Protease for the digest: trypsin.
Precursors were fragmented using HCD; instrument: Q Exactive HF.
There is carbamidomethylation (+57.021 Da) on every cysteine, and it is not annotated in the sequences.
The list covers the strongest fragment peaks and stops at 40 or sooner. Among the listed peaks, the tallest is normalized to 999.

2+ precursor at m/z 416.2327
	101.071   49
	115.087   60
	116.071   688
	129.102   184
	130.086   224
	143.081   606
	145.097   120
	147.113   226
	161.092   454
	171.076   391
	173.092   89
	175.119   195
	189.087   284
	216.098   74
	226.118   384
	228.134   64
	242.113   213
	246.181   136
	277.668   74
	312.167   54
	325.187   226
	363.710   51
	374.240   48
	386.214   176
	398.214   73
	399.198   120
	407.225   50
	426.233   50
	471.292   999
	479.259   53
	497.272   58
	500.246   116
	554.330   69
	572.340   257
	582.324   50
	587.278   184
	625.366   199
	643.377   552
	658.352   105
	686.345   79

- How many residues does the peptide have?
  8 residues.

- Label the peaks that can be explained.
  147.113 [y1] | 246.181 [y2] | 374.240 [y3] | 471.292 [y4] | 572.340 [y5] | 643.377 [y6] | 189.087 [b2] | 129.102 [y1-H2O] | 130.086 [y1-NH3] | 554.330 [y5-H2O] | 277.668 [y5-H2O^2] | 625.366 [y6-H2O] | 363.710 [y7-H2O^2] | 171.076 [b2-H2O] | 242.113 [b3-H2O] | 161.092 [a2] | 407.225 [precursor-H2O^2] | 145.097 [internal-TA-CO] | 173.092 [internal-TA] | 226.118 [internal-PQ] | 228.134 [internal-QV] | 325.187 [internal-PQV] | 426.233 [internal-TPQV] | 101.071 [imm Q]

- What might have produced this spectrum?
  STATPQVK (prob. 0.99)

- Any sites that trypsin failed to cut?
  No missed cleavages.

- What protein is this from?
  Wiskott-aldrich syndrome family protein, putative (DUF1118) (RIQ1, Q9SD79, Arabidopsis thaliana), residues 34 to 41 (shared; other genes: 1).

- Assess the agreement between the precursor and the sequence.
  The theoretical value, m/z 416.2322, yields a relative error of +1.3 ppm.